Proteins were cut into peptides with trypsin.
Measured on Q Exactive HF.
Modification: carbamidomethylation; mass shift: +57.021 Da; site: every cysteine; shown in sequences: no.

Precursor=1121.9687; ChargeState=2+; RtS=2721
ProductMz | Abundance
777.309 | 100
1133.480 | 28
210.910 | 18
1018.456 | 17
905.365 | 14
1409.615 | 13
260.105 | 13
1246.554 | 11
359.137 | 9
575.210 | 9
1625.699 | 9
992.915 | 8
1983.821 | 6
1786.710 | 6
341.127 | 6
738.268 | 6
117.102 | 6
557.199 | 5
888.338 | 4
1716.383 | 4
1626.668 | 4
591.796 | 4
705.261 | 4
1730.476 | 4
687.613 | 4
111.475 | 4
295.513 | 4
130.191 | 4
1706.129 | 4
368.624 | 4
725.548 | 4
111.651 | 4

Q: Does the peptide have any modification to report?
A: None to report.

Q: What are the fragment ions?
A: 777.309 y6, 905.365 y7 +Q, 1018.456 y8 +L, 1133.480 y9 +D, 1246.554 y10 +L, 1409.615 y11 +Y, 1625.699 y13 +SE, 1983.821 y16 +PTC, 260.105 b2 +VC, 705.261 b6, 888.338 y7-NH3, 341.127 internal CPT-H2O, 359.137 internal CPT, 575.210 internal PTCSE, 738.268 internal PTCSEY

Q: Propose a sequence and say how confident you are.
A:
1) VCPTCSEYLDLQPGQCCR (prob. 0.99)

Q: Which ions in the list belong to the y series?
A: y6, y7, y8, y9, y10, y11, y13 and y16.